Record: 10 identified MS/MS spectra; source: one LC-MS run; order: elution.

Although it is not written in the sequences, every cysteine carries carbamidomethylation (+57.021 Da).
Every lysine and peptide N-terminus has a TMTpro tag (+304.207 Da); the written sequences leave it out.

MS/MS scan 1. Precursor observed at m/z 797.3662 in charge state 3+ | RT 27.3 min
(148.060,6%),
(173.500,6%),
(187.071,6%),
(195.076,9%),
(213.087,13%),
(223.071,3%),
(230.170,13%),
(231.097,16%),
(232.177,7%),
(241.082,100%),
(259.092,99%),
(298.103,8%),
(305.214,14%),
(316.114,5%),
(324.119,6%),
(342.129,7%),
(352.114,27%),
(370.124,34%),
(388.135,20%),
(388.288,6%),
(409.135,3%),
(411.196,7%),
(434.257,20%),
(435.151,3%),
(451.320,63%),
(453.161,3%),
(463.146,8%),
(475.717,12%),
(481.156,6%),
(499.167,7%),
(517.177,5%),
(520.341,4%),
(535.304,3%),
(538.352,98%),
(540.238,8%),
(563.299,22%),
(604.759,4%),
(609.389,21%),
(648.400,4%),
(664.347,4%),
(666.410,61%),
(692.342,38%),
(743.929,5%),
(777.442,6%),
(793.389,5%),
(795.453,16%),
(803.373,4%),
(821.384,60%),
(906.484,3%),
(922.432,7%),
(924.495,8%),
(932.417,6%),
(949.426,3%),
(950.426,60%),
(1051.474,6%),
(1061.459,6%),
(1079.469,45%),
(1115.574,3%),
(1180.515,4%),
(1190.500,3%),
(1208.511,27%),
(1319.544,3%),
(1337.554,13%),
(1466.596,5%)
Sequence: EEEEEEEEEEEGASK
ID confidence: very high, 99%
Mods: only the fixed ones
Neutral mass: 2389.077 Da
Order taken from the database: none
Annotation: y1+ +K 451.320, y2+ +S 538.352, y3+ +A 609.389, y4+ +G 666.410, y5+ +E 795.453, y6+ +E 924.495, b1+ +E 434.257, b2+ +E 563.299, b3+ +E 692.342, b4+ +E 821.384, b5+ +E 950.426, b6+ +E 1079.469, b7+ +E 1208.511, b8+ +E 1337.554, b9+ +E 1466.596, y2-H2O+ 520.341, y4-H2O+ 648.400, y5-H2O+ 777.442, y6-H2O+ 906.484, b4-H2O+ 803.373, b5-H2O+ 932.417, b6-H2O+ 1061.459, b7-H2O+ 1190.500, b8-H2O+ 1319.544, a2+ 535.304, a3+ 664.347, a4+ 793.389, a5+ 922.432, a6+ 1051.474, a7+ 1180.515, int EG 187.071, int EE-CO 231.097, int EE-H2O 241.082, int EE 259.092, int EEG-H2O 298.103, int EEG 316.114, int EEE-H2O 370.124, int EEE 388.135, int EEEE 517.177, intact tag 305.214

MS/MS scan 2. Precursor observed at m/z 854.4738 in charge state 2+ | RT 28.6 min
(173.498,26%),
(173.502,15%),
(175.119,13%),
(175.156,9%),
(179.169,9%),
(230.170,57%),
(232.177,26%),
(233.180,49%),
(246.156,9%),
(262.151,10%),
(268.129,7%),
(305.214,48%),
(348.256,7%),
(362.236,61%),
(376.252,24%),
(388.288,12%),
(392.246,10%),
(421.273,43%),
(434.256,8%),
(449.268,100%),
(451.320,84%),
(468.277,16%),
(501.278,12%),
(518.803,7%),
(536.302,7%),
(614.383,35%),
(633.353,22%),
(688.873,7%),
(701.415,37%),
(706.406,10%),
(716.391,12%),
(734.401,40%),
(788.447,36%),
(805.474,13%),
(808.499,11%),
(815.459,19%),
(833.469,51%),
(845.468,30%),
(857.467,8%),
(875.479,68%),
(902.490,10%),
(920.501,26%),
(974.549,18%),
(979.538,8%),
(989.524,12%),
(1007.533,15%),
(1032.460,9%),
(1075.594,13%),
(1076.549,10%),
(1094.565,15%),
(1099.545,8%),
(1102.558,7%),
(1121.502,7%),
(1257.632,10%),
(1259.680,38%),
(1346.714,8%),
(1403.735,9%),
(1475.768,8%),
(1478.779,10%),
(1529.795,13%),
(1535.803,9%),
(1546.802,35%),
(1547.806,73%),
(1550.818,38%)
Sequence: GSPSTVSSSYK
ID confidence: very high, 99%
Mods: only the fixed ones
Neutral mass: 1706.933 Da
Order taken from the database: P3-S4
Annotation: y1+ +K 451.320, y2+ +Y 614.383, y3+ +S 701.415, y4+ +S 788.447, y5+ +S 875.479, y6+ +V 974.549, y7+ +T 1075.594, y9+ +PS 1259.680, y10+ +S 1346.714, b1+ +G 362.236, b2+ +S 449.268, b4+ +PS 633.353, b5+ +T 734.401, b6+ +V 833.469, b7+ +S 920.501, b8+ +S 1007.533, b9+ +S 1094.565, b10+ +Y 1257.632, y5-H2O+ 857.467, b5-H2O+ 716.391, b6-H2O+ 815.459, b7-H2O+ 902.490, b8-H2O+ 989.524, b9-H2O+ 1076.549, a2+ 421.273, a5+ 706.406, a6+ 805.474, a8+ 979.538, parent-H2O++ 845.468, intact tag 305.214

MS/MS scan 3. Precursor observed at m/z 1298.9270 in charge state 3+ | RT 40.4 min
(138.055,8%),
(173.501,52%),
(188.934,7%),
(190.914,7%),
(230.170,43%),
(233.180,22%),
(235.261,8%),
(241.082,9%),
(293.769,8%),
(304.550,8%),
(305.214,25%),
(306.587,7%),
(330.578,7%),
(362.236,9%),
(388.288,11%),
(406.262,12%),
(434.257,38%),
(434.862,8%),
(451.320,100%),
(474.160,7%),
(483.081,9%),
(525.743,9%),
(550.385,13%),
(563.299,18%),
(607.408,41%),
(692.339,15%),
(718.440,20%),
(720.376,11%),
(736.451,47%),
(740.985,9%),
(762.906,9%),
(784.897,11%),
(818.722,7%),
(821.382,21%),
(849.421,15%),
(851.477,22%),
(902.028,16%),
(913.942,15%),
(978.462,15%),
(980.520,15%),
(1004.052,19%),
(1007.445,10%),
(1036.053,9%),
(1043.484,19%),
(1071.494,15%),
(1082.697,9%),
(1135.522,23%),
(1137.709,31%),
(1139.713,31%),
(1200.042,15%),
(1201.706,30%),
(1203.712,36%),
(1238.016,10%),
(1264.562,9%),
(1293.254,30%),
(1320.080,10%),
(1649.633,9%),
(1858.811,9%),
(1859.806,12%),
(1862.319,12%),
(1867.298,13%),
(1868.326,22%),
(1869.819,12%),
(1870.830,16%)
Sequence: EEEEGEKEEEEEGQEEEEEEDEGVK
ID confidence: very high, 99%
Mods: only the fixed ones
Neutral mass: 3893.759 Da
Order taken from the database: G5-E6, E12-G13
Annotation: y1+ +K 451.320, y2+ +V 550.385, y3+ +G 607.408, y4+ +E 736.451, y5+ +D 851.477, y6+ +E 980.520, b1+ +E 434.257, b2+ +E 563.299, b3+ +E 692.339, b4+ +E 821.382, b6+ +GE 1007.445, b7++ +K 720.376, b8++ +E 784.897, b9++ +E 849.421, b10++ +E 913.942, b11++ +E 978.462, b13++ +EG 1071.494, b14++ +Q 1135.522, b15++ +E 1200.042, b16++ +E 1264.562, y4-H2O+ 718.440, b17-H2O++ 1320.080, a1+ 406.262, parent-NH3+++ 1293.254, intact tag 305.214

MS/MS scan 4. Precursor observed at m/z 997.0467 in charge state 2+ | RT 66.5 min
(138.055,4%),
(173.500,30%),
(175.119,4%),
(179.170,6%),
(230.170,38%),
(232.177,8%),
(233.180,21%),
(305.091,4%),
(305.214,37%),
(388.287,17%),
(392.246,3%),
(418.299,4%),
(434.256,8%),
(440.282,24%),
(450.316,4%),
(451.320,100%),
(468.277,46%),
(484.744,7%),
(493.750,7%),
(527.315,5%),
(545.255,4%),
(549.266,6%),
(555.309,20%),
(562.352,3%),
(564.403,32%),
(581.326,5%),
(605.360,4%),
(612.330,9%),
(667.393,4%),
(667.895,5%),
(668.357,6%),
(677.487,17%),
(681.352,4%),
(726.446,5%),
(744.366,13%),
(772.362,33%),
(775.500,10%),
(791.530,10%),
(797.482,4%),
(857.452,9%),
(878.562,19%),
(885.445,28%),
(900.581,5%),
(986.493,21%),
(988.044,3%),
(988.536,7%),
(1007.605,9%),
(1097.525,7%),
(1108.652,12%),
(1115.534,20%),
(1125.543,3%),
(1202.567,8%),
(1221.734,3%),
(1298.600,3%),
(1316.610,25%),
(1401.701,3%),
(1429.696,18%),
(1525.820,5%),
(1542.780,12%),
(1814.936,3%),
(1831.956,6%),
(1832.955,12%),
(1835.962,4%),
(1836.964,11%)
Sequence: YSGCLTESNLIK
ID confidence: very high, 99%
Mods: only the fixed ones
Neutral mass: 1992.079 Da
Order taken from the database: none
Annotation: y1+ +K 451.320, y2+ +I 564.403, y3+ +L 677.487, y4+ +N 791.530, y5+ +S 878.562, y6+ +E 1007.605, y7+ +T 1108.652, y8+ +L 1221.734, y11+ +SGC 1525.820, b1+ +Y 468.277, b2+ +S 555.309, b3+ +G 612.330, b4+ +C 772.362, b5+ +L 885.445, b6+ +T 986.493, b7+ +E 1115.534, b8+ +S 1202.567, b9+ +N 1316.610, b10+ +L 1429.696, b11+ +I 1542.780, b7-H2O+ 1097.525, b9-H2O+ 1298.600, a1+ 440.282, a2+ 527.315, a4+ 744.366, a5+ 857.452, a10+ 1401.701, parent-H2O++ 988.044, parent-NH3++ 988.536, int SGC 305.091, intact tag 305.214

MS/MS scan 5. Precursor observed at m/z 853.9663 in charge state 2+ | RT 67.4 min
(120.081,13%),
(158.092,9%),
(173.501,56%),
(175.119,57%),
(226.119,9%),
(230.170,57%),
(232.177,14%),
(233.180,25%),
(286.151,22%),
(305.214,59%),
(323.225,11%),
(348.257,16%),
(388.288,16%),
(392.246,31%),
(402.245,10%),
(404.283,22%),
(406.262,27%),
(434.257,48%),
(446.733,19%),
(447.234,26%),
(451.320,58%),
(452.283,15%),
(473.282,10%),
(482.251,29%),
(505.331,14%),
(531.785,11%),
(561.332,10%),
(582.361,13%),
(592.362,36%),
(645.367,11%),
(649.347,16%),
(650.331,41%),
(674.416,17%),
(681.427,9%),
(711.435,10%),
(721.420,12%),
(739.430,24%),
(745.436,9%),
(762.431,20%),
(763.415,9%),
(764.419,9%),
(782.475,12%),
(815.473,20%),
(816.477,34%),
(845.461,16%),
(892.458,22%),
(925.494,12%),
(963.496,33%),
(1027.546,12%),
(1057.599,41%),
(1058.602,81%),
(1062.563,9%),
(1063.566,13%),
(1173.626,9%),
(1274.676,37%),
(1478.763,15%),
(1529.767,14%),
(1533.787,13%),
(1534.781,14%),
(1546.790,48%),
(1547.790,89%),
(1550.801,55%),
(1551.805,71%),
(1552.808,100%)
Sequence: ETDLEAVATAVQR
ID confidence: very high, 99%
Mods: only the fixed ones
Neutral mass: 1705.918 Da
Order taken from the database: T2-D3, A8-T9, V11-Q12
Annotation: y1+ +R 175.119, y3+ +VQ 402.245, y4+ +A 473.282, y6+ +AT 645.367, y8+ +AV 815.473, y10+ +LE 1057.599, b1+ +E 434.257, b3+ +TD 650.331, b4+ +L 763.415, b5+ +E 892.458, b6+ +A 963.496, b7+ +V 1062.563, y1-NH3+ 158.092, y2-NH3+ 286.151, a1+ 406.262, intact tag 305.214

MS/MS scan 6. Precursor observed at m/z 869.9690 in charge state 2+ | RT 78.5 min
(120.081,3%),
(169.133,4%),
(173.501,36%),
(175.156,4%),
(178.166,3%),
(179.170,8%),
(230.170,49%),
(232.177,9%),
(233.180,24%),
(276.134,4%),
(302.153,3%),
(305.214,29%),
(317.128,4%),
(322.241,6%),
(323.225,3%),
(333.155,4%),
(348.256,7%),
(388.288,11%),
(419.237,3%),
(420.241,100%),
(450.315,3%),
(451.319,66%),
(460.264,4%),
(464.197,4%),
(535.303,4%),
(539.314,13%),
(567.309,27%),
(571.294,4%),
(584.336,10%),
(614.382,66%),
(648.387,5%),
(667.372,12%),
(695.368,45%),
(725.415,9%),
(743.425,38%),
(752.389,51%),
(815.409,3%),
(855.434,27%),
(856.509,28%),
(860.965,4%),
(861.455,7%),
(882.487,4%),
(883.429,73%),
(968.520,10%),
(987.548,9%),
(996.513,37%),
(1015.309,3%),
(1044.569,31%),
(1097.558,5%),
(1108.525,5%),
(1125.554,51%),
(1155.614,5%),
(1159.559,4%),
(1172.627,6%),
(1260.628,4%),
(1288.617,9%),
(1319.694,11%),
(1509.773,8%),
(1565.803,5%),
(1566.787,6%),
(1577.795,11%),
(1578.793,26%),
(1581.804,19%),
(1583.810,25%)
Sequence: DFQGMLEYK
ID confidence: very high, 99%
Mods: only the fixed ones
Neutral mass: 1737.923 Da
Order taken from the database: none
Annotation: y1+ +K 451.319, y2+ +Y 614.382, y3+ +E 743.425, y4+ +L 856.509, y5+ +M 987.548, y6+ +G 1044.569, y7+ +Q 1172.627, y8+ +F 1319.694, b1+ +D 420.241, b2+ +F 567.309, b3+ +Q 695.368, b4+ +G 752.389, b5+ +M 883.429, b6+ +L 996.513, b7+ +E 1125.554, b8+ +Y 1288.617, y3-H2O+ 725.415, b7-NH3+ 1108.525, a2+ 539.314, a3+ 667.372, a5+ 855.434, a6+ 968.520, a7+ 1097.558, a8+ 1260.628, parent-H2O++ 860.965, parent-NH3++ 861.455, int FQ 276.134, int GML 302.153, int QGM 317.128, int FQG 333.155, int FQGM 464.197, F immonium 120.081, intact tag 305.214

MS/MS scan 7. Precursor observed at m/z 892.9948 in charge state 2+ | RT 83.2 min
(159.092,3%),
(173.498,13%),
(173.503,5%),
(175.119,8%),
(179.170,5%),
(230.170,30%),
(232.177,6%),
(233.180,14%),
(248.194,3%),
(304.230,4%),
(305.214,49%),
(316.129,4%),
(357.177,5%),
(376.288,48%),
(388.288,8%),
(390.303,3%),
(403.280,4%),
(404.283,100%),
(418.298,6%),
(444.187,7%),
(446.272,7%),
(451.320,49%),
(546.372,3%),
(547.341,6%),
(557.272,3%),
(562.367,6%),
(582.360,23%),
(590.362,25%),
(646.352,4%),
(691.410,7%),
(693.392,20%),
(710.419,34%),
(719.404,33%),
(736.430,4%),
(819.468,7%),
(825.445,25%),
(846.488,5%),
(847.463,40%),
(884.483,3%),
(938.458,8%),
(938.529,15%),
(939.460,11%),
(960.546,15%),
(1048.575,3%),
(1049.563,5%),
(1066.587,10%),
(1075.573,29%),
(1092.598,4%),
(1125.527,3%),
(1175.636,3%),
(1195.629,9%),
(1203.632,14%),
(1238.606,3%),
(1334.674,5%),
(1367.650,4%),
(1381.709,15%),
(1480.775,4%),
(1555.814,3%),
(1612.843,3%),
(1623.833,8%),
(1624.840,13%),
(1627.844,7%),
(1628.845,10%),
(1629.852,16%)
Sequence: VWEQIDQMK
ID confidence: very high, 99%
Mods: only the fixed ones
Neutral mass: 1783.975 Da
Order taken from the database: none
Annotation: y1+ +K 451.320, y2+ +M 582.360, y3+ +Q 710.419, y4+ +D 825.445, y5+ +I 938.529, y6+ +Q 1066.587, y7+ +E 1195.629, y8+ +W 1381.709, b1+ +V 404.283, b2+ +W 590.362, b3+ +E 719.404, b4+ +Q 847.463, b5+ +I 960.546, b6+ +D 1075.573, b7+ +Q 1203.632, b8+ +M 1334.674, y3-NH3+ 693.392, y6-H2O+ 1048.575, y6-NH3+ 1049.563, a1+ 376.288, a2+ 562.367, a3+ 691.410, a4+ 819.468, a7+ 1175.636, parent-NH3++ 884.483, int WE 316.129, int QID 357.177, int WEQ 444.187, int WEQI 557.272, W immonium 159.092, intact tag 305.214

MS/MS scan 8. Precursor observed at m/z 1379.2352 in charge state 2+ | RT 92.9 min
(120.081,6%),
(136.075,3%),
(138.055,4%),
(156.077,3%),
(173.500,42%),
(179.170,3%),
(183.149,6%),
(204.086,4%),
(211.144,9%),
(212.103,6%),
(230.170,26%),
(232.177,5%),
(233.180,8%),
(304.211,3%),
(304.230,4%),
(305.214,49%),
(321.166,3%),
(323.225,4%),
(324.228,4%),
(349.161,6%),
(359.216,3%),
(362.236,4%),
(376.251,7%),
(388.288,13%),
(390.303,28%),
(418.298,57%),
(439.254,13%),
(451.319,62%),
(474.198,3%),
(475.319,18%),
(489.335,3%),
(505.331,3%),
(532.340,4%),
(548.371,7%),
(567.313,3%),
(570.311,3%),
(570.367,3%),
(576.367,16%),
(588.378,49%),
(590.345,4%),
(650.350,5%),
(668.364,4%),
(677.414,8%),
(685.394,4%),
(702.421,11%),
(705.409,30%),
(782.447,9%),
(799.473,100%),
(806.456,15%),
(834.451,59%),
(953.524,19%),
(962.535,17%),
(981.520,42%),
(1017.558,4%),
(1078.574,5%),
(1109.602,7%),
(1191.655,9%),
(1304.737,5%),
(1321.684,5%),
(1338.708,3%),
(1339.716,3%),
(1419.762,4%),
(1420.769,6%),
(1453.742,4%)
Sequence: LGTEEFPLIDQTFYPNHK
ID confidence: very high, 99%
Mods: only the fixed ones
Neutral mass: 2756.456 Da
Order taken from the database: Q11-T12
Annotation: y1+ +K 451.319, y2+ +H 588.378, y3+ +N 702.421, y4+ +P 799.473, y5+ +Y 962.535, y6+ +F 1109.602, y8+ +QT 1338.708, y9+ +D 1453.742, b1+ +L 418.298, b2+ +G 475.319, b3+ +T 576.367, b4+ +E 705.409, b5+ +E 834.451, b6+ +F 981.520, b7+ +P 1078.574, b8+ +L 1191.655, b9+ +I 1304.737, b10+ +D 1419.762, y2-H2O+ 570.367, y3-NH3+ 685.394, y4-NH3+ 782.447, y8-NH3+ 1321.684, a1+ 390.303, a3+ 548.371, a4+ 677.414, a5+ 806.456, a6+ 953.524, int PL-CO 183.149, int PL 211.144, int PN 212.103, int PLI 324.228, int PNH 349.161, int PLID 439.254, int PLIDQ 567.313, int PLIDQT 668.364, F immonium 120.081, Y immonium 136.075, intact tag 305.214, y8+ isotope 1339.716, b10+ isotope 1420.769

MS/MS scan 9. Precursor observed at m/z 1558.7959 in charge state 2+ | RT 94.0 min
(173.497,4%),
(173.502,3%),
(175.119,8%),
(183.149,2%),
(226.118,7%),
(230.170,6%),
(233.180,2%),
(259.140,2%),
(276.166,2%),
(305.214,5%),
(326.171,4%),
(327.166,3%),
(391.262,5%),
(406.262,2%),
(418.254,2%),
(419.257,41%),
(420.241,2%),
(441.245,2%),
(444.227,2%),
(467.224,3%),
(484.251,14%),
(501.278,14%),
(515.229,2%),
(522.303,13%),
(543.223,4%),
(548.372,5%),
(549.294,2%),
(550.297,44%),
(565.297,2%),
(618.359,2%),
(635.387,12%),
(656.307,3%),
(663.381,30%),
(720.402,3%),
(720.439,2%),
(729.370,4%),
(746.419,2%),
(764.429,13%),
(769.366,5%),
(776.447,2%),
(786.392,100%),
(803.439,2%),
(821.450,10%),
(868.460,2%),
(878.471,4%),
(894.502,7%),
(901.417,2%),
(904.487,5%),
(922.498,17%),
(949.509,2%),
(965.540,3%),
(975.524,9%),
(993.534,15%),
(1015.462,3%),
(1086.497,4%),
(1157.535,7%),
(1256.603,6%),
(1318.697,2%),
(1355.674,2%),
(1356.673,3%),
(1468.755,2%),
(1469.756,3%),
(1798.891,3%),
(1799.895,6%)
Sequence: NMITGTAPLDGCILVVAANDGPMPQTR
ID confidence: very high, 99%
Mods: only the fixed ones
Neutral mass: 3115.577 Da
Order taken from the database: P8-D10, G11-I13, P22-M23, P24-Q25
Annotation: y1+ +R 175.119, y2+ +T 276.166, y4+ +PQ 501.278, y6+ +PM 729.370, y7+ +G 786.392, y8+ +D 901.417, y9+ +N 1015.462, y10+ +A 1086.497, y11+ +A 1157.535, y12+ +V 1256.603, y13+ +V 1355.674, y14+ +L 1468.755, y17+ +GCI 1798.891, b1+ +N 419.257, b2+ +M 550.297, b3+ +I 663.381, b4+ +T 764.429, b5+ +G 821.450, b6+ +T 922.498, b7+ +A 993.534, b10+ +PLD 1318.697, y2-NH3+ 259.140, y4-NH3+ 484.251, y7-NH3+ 769.366, b4-H2O+ 746.419, b5-H2O+ 803.439, b6-H2O+ 904.487, b7-H2O+ 975.524, a1+ 391.262, a2+ 522.303, a3+ 635.387, a6+ 894.502, a7+ 965.540, int PQ 226.118, int PLD 326.171, int PQT 327.166, int GCIL 444.227, int PLDGC 543.223, int PLDGCI 656.307, intact tag 305.214, y13+ isotope 1356.673, y14+ isotope 1469.756, y17+ isotope 1799.895

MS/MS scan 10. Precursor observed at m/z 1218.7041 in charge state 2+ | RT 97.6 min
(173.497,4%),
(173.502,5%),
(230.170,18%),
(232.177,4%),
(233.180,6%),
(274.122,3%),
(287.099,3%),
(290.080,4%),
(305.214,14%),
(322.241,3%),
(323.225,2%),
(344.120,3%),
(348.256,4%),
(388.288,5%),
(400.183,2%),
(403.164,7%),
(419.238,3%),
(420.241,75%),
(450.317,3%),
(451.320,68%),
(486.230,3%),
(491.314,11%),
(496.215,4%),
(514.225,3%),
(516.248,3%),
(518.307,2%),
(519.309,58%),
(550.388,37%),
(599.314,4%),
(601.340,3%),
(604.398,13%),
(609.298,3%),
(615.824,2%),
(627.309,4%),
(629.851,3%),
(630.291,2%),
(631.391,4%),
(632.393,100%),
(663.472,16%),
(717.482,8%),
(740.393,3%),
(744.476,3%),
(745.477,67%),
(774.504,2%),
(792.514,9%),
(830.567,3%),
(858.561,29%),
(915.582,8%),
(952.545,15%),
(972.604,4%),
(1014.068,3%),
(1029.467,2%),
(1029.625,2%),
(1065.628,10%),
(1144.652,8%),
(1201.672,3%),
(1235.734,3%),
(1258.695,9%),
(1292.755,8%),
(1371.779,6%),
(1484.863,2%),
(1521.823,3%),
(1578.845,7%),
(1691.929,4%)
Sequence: DVLILGGGDGGILCEIVK
ID confidence: very high, 99%
Mods: only the fixed ones
Neutral mass: 2435.394 Da
Order taken from the database: none
Annotation: y1+ +K 451.320, y2+ +V 550.388, y3+ +I 663.472, y4+ +E 792.514, y5+ +C 952.545, y6+ +L 1065.628, y8+ +GI 1235.734, y9+ +G 1292.755, y12+ +GGD 1521.823, y13+ +G 1578.845, y14+ +L 1691.929, b1+ +D 420.241, b2+ +V 519.309, b3+ +L 632.393, b4+ +I 745.477, b5+ +L 858.561, b6+ +G 915.582, b7+ +G 972.604, b8+ +G 1029.625, b9+ +D 1144.652, b10+ +G 1201.672, b11+ +G 1258.695, b12+ +I 1371.779, b13+ +L 1484.863, y4-H2O+ 774.504, a2+ 491.314, a3+ 604.398, a4+ 717.482, a5+ 830.567, int LC 274.122, int GGGD 287.099, int CE 290.080, int LCE 403.164, int ILCE 516.248, intact tag 305.214

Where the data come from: Organism: Rattus norvegicus. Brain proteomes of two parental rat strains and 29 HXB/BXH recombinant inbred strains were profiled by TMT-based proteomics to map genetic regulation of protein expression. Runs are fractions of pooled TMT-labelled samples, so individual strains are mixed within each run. Conditions of this sample: material: whole brain. Cleavage enzyme: trypsin. MS instrument: Orbitrap Fusion | fragmentation: HCD.